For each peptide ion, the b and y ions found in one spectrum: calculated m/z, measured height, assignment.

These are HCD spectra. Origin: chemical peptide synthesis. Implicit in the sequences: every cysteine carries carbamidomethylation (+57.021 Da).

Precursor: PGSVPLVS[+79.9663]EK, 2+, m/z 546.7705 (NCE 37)
(147.113,27) <y1>
(155.081,57) <b2>
(242.114,100) <b3>
(276.155,6) <y2>
(341.182,22) <b4>
(438.235,5) <b5>
(752.359,12) <y6>

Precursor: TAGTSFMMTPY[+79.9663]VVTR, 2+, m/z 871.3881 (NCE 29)
(173.092,13) <b2>
(175.119,7) <y1>
(230.114,9) <b3>
(276.167,5) <y2>
(331.161,5) <b4>
(375.235,5) <y3>
(418.193,5) <b5>
(565.262,5) <b6>
(696.302,4) <b7>
(717.333,9) <y5>
(814.386,100) <y6>
(827.343,4) <b8>
(915.434,80) <y7>
(1046.474,67) <y8>
(1177.515,57) <y9>
(1324.583,23) <y10>
(1411.615,20) <y11>

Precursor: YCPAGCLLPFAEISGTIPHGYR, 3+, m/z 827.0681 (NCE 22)
(315.161,3) <y5++>
(324.101,55) <b2>
(492.191,3) <b4>
(549.213,1) <b5>
(550.796,1) <y10++>
(629.315,13) <y5>
(709.243,2) <b6>
(742.399,10) <y6>
(772.896,9) <y14++>
(822.327,2) <b7>
(829.438,4) <y15++>
(843.447,1) <y7>
(885.981,3) <y16++>
(900.469,4) <y8>
(935.411,6) <b8>
(965.996,3) <y17++>
(987.501,6) <y9>
(994.507,9) <y18++>
(1030.025,3) <y19++>
(1078.552,100) <y20++>
(1100.585,1) <y10>
(1379.612,2) <b12>
(1544.786,3) <y14>

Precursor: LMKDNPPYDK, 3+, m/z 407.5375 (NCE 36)
(147.113,61) <y1>
(245.132,4) <b2>
(261.632,4) <y4++>
(262.140,77) <y2>
(310.158,4) <y5++>
(425.203,35) <y3>
(488.254,19) <b4>
(522.256,79) <y4>
(602.297,17) <b5>
(619.309,100) <y5>
(733.352,4) <y6>
(848.378,13) <y7>

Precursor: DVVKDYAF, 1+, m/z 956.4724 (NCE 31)
(215.103,60) <b2>
(314.171,23) <b3>
(442.266,9) <b4>
(557.293,100) <b5>
(643.309,52) <y5>
(720.356,39) <b6>
(742.377,12) <y6>
(791.393,14) <b7>

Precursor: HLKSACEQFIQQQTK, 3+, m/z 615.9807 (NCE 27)
(147.113,10) <y1>
(248.160,20) <y2>
(251.150,24) <b2>
(316.672,2) <y5++>
(349.176,14) <b6++>
(373.214,4) <y6++>
(376.219,10) <y3>
(413.697,23) <b7++>
(446.748,5) <y7++>
(477.727,59) <b8++>
(504.278,30) <y4>
(510.777,2) <y8++>
(551.261,63) <b9++>
(607.803,28) <b10++>
(632.336,87) <y5>
(671.832,15) <b11++>
(697.345,7) <b6>
(735.862,13) <b12++>
(745.420,100) <y6>
(798.396,21) <y13++>
(799.891,11) <b13++>
(826.388,19) <b7>
(850.415,3) <b14++>
(854.938,21) <y14++>
(892.489,94) <y7>
(954.446,16) <b8>
(1020.547,23) <y8>
(1101.515,13) <b9>
(1149.590,3) <y9>

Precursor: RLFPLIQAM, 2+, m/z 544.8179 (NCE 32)
(150.058,40) <y1>
(221.095,30) <y2>
(257.660,5) <b4++>
(270.192,1) <b2>
(314.202,3) <b5++>
(349.154,4) <y3>
(370.745,6) <b6++>
(417.261,18) <b3>
(434.774,2) <b7++>
(470.292,4) <b8++>
(514.314,2) <b4>
(627.398,100) <b5>
(672.375,2) <y6>
(740.482,68) <b6>
(868.540,50) <b7>
(939.577,13) <b8>

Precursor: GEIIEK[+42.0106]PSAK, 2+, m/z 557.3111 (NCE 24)
(147.113,3) <y1>
(187.071,27) <b2>
(218.150,2) <y2>
(300.155,61) <b3>
(305.182,1) <y3>
(351.195,2) <y6++>
(402.235,31) <y4>
(407.737,23) <y7++>
(413.239,14) <b4>
(464.279,34) <y8++>
(542.282,4) <b5>
(572.340,32) <y5>
(701.383,100) <y6>
(712.388,6) <b6>
(814.467,84) <y7>
(927.551,16) <y8>

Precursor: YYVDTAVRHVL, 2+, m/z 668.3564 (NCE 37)
(132.102,1) <y1>
(231.170,4) <y2>
(327.134,54) <b2>
(368.229,10) <y3>
(398.245,2) <y7++>
(426.202,2) <b3>
(455.759,3) <y8++>
(505.293,4) <y9++>
(524.330,12) <y4>
(541.229,1) <b4>
(553.275,3) <b9++>
(586.825,3) <y10++>
(623.399,15) <y5>
(694.436,23) <y6>
(795.484,76) <y7>
(910.510,92) <y8>
(968.484,13) <b8>
(1009.579,100) <y9>
(1105.542,8) <b9>
(1172.642,16) <y10>

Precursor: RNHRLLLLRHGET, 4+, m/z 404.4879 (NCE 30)
(120.066,43) <y1>
(271.151,1) <b2>
(282.659,8) <b4++>
(339.201,3) <b5++>
(391.588,27) <b9+++>
(395.743,13) <b6++>
(408.210,2) <b3>
(437.274,26) <b10+++>
(443.188,2) <y4>
(452.285,10) <b7++>
(456.281,60) <b11+++>
(499.295,100) <b12+++>
(508.827,5) <b8++>
(586.878,16) <b9++>
(599.290,2) <y5>
(712.374,2) <y6>

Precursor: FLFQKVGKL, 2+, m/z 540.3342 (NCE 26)
(132.102,2) <y1>
(260.197,3) <y2>
(261.160,47) <b2>
(317.218,7) <y3>
(408.228,6) <b3>
(410.258,43) <y7++>
(416.287,6) <y4>
(466.800,23) <y8++>
(474.787,12) <b8++>
(536.287,3) <b4>
(544.382,12) <y5>
(664.382,2) <b5>
(672.440,18) <y6>
(763.450,7) <b6>
(819.509,100) <y7>
(932.593,8) <y8>

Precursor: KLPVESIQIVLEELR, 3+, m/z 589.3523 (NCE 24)
(175.119,4) <y1>
(242.186,6) <b2>
(288.203,7) <y2>
(327.695,2) <b6++>
(330.190,11) <y5++>
(379.724,11) <y6++>
(384.237,5) <b7++>
(417.246,13) <y3>
(436.266,4) <y7++>
(438.307,3) <b4>
(448.266,26) <b8++>
(500.295,5) <y8++>
(504.808,28) <b9++>
(546.288,56) <y4>
(554.342,16) <b10++>
(567.350,5) <b5>
(610.884,3) <b11++>
(654.382,15) <b6>
(659.372,100) <y5>
(675.406,1) <b12++>
(758.441,56) <y6>
(762.935,5) <y13++>
(767.466,17) <b7>
(871.525,32) <y7>
(895.525,46) <b8>
(999.583,9) <y8>
(1008.609,32) <b9>
(1107.677,10) <b10>

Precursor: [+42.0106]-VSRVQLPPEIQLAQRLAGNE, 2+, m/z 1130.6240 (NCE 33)
(229.118,3) <b2>
(319.125,4) <y3>
(385.219,35) <b3>
(390.162,5) <y4>
(484.288,14) <b4>
(503.246,4) <y5>
(581.335,4) <b10++>
(612.346,29) <b5>
(659.347,7) <y6>
(725.430,100) <b6>
(768.412,50) <y14++>
(787.406,5) <y7>
(822.483,9) <b7>
(858.443,9) <y8>
(879.505,25) <b15++>
(936.047,5) <b16++>
(971.527,12) <y9>
(1000.076,5) <b18++>
(1016.569,11) <y18++>
(1048.579,50) <b9>
(1057.097,27) <b19++>
(1060.085,6) <y19++>
(1099.585,13) <y10>
(1161.663,15) <b10>
(1212.670,34) <y11>
(1289.721,10) <b11>
(1341.712,4) <y12>
(1402.805,6) <b12>
(1438.765,10) <y13>
(1473.842,9) <b13>
(1535.818,67) <y14>
(1601.901,5) <b14>
(1648.902,8) <y15>